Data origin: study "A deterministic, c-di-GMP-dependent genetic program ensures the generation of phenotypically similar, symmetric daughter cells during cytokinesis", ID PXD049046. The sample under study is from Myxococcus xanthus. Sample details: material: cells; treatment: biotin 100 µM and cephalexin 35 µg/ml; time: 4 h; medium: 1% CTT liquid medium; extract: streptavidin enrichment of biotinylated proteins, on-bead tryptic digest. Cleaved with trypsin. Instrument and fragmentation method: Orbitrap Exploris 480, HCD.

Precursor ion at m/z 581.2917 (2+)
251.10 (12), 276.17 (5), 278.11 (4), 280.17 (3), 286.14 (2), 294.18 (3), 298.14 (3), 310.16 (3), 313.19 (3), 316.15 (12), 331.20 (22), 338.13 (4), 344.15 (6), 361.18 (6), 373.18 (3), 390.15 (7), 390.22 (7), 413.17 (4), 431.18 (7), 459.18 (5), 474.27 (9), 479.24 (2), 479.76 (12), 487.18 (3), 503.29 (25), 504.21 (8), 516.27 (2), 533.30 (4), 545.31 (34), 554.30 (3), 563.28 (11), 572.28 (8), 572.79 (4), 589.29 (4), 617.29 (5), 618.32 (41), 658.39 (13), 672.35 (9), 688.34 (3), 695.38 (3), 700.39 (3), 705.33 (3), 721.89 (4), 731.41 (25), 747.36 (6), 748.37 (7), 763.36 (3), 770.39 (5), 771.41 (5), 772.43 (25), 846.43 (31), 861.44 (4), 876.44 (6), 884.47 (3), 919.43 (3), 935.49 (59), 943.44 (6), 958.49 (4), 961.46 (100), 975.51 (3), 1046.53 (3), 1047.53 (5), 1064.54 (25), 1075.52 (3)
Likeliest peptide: SLDDLDLNTR, probability 0.99
Modified residues: none | Elemental formula: C47H80N14O20 | Mass error: +1.3 ppm | Explained intensity: 40% | Backbone bonds with an ion: 6 of 9 | Stretches of unproven order: S1-L2, L7-N8, T9-R10
Marked peaks: y2 at 276.17, b3-H2O at 298.14, b3 at 316.15, internal-LDD at 344.15, y3-NH3 at 373.18, b4-H2O at 413.17, b4 at 431.18, y4 at 503.29, y5 at 618.32, y6 at 731.41, y7 at 846.43, y8 at 961.46